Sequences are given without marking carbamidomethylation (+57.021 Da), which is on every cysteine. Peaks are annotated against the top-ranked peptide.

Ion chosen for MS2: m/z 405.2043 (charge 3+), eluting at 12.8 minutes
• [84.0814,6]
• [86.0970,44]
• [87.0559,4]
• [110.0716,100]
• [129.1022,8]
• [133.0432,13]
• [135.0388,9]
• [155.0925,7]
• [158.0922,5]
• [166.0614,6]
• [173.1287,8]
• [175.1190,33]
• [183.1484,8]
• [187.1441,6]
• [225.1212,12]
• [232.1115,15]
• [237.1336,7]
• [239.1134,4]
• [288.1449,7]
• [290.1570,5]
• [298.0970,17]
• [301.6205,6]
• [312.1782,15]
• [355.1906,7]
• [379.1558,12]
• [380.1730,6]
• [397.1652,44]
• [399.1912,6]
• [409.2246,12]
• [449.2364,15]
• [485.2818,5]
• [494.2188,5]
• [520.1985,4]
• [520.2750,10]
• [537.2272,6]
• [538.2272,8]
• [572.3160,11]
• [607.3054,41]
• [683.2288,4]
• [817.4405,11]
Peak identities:
m/z 86.0970: imm L/I
m/z 110.0716: imm H
m/z 133.0432: imm C(cam)
m/z 158.0922: y1-NH3
m/z 175.1190: y1
m/z 225.1212: y3++
m/z 298.0970: b2
m/z 312.1782: y2
m/z 379.1558: b3-H2O
m/z 397.1652: b3
m/z 409.2246: y7++
m/z 449.2364: y3
m/z 494.2188: b4
m/z 520.2750: y4
m/z 607.3054: b5
m/z 817.4405: y7
Call: HCVPISAHHR (99%)
Chemical formula: C51H80N20O13S
Theoretical neutral mass: 1212.5934 Da
Mass error: -2.0 ppm
Backbone bonds with an ion: 8 of 9
Source protein: Developmentally-regulated GTP-binding protein 1 (DRG1, Q9Y295)
Species: Homo sapiens

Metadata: Biological source: Homo sapiens. Experimental condition: material: peripheral blood mononuclear cell nuclear extract; treatment: none (nuclear proteome); extract: nuclear extract, FASP digest; method: label-free, SAX fractionation; fraction: SAX pH 11. MS/MS fragmentation: HCD.